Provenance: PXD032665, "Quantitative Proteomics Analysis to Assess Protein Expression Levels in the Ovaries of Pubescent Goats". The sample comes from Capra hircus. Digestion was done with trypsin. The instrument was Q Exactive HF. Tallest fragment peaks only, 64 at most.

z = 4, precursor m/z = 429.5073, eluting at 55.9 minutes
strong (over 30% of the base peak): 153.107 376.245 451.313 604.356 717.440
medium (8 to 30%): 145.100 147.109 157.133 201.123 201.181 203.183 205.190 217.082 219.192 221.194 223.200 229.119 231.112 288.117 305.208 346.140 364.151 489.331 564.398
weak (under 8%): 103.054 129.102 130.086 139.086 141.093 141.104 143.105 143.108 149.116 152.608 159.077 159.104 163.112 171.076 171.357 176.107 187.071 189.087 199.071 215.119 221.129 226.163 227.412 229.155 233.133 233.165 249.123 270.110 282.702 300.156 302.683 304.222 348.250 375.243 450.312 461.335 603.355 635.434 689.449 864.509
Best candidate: [+304.2054]-AIDLFTDAIK[+304.2054]
Conf.: very high, 99%
Alternative assignments: none in contention
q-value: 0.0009
Assigned peaks: {"int DA-28": 159.077, "int DA": 187.071, "int TD-28": 189.087, "int TD-18": 199.071, "int ID-28": 201.123, "int TD": 217.082, "y1^2+": 226.163, "int ID": 229.119, "int FT-18": 231.112, "int FT": 249.123, "y2^2+": 282.702, "int TDA": 288.117, "cleaved tag": 305.208, "a1": 348.250, "b1": 376.245, "y1": 451.313, "a2": 461.335, "b2": 489.331, "y2": 564.398, "b3": 604.356, "y3": 635.434, "a4": 689.449, "b4": 717.440, "b5": 864.509}